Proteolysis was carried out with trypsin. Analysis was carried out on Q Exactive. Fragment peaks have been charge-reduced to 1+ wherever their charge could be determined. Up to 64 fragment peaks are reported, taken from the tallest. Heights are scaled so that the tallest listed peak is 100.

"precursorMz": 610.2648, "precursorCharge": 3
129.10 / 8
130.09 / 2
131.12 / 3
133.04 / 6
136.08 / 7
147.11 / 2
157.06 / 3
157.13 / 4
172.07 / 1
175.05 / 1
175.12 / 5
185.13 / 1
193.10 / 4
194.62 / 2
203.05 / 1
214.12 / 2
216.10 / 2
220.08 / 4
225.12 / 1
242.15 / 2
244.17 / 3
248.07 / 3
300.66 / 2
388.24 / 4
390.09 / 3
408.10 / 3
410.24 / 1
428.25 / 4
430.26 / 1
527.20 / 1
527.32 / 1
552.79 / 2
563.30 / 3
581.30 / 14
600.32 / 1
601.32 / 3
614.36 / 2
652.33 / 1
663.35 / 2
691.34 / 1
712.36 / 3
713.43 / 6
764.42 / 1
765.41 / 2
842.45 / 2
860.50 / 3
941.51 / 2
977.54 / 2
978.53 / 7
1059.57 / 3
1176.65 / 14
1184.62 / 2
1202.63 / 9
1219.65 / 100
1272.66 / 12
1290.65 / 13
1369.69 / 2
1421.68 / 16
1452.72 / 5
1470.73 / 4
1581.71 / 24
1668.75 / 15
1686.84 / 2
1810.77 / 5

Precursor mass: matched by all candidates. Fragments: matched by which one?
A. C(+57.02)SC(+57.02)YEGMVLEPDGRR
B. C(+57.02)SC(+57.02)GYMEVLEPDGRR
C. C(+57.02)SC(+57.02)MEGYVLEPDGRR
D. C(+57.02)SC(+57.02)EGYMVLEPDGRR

C fits best. Per candidate, the matched b and y ions number 12 for A, 12 for B, 15 for C and 12 for D.

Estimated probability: 0.99
What each peak is: 133.04 (a1) | 136.08 (immonium Y) | 175.12 (y1) | 194.62 (y3++) | 220.08 (a2) | 248.07 (b2) | 300.66 (y5++) | 388.24 (y3) | 390.09 (b3-H2O) | 408.10 (b3) | 552.79 (y9++) | 581.30 (y10++) | 600.32 (y5) | 842.45 (y7) | 941.51 (y8) | 1290.65 (y11) | 1421.68 (y12) | 1581.71 (y13) | 1668.75 (y14)